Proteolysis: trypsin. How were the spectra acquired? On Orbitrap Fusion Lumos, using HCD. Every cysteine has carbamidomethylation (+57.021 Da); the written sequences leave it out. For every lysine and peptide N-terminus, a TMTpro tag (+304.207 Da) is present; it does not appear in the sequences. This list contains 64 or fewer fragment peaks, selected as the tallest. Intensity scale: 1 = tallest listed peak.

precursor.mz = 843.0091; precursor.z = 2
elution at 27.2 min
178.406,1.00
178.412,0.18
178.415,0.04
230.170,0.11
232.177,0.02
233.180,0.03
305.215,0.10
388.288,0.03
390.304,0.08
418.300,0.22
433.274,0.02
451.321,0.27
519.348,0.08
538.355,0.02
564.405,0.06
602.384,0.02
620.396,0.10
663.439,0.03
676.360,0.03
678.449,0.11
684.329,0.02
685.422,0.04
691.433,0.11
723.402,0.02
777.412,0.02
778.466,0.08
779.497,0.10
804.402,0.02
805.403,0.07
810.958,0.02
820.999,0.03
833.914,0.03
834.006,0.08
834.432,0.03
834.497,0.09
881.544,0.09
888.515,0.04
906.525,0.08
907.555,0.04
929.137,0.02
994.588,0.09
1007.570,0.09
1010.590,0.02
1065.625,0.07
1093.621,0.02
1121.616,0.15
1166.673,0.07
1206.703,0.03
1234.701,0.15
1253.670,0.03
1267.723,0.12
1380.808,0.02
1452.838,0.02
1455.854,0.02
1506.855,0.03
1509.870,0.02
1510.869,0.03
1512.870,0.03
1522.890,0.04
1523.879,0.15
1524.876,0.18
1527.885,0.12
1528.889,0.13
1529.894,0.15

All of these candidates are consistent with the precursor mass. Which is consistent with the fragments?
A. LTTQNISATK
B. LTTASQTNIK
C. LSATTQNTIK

(B)
Matched b and y ion counts: 8 for A, 18 for B and 10 for C.

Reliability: high
What each peak is: y1+ at 451.321, y2+ at 564.405, y3+ at 678.449, y4+ at 779.497, y5+ at 907.555, y6+ at 994.588, y7+ at 1065.625, y8+ at 1166.673, y9+ at 1267.723, b1+ at 418.300, b2+ at 519.348, b3+ at 620.396, b4+ at 691.433, b5+ at 778.466, b6+ at 906.525, b7+ at 1007.570, b8+ at 1121.616, b9+ at 1234.701, b3-H2O+ at 602.384, b6-H2O+ at 888.515, a1+ at 390.304, a4+ at 663.439, a8+ at 1093.621, a9+ at 1206.703, parent-H2O++ at 834.006, parent-NH3++ at 834.497, tag ion at 305.215